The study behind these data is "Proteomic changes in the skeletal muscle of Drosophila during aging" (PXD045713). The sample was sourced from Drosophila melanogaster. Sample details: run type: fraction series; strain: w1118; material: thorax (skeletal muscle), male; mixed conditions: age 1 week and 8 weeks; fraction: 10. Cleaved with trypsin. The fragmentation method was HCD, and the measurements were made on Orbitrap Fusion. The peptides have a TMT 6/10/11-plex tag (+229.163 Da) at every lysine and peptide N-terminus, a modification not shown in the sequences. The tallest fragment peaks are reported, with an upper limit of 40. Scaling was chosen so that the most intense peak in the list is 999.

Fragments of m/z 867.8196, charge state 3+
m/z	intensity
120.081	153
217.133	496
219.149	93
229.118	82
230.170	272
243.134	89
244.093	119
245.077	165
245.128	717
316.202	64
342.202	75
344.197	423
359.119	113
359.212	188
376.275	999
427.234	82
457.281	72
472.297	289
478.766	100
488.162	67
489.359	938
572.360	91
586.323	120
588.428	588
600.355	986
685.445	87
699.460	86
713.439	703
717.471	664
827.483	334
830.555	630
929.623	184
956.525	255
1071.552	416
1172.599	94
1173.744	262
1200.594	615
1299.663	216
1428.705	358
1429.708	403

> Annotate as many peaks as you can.
imm(F) 120.081
internal PF-CO 217.133
internal EV 229.118
whole tag 230.170
internal IE 243.134
internal NE 244.093
internal ED 245.077
internal PF 245.128
internal VIE 342.202
internal PFV 344.197
internal NED 359.119
b1 359.212
y1 376.275
internal PFVI 457.281
b2 472.297
internal NEDE 488.162
y2 489.359
a3 572.360
internal PFVIE 586.323
y3 588.428
b3 600.355
a4 685.445
y4-H2O 699.460
b4 713.439
y4 717.471
b5 827.483
y5 830.555
y6 929.623
b6 956.525
b7 1071.552
a8 1172.599
y8 1173.744
b8 1200.594
b9 1299.663
b10 1428.705
b10 iso1 1429.708

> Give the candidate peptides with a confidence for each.
ELQINEDEVEPFVIEVLK (prob. 99%)

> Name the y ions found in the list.
y1, y2, y3, y4, y5, y6 and y8.

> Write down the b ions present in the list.
b1, b2, b3, b4, b5, b6, b7, b8, b9 and b10.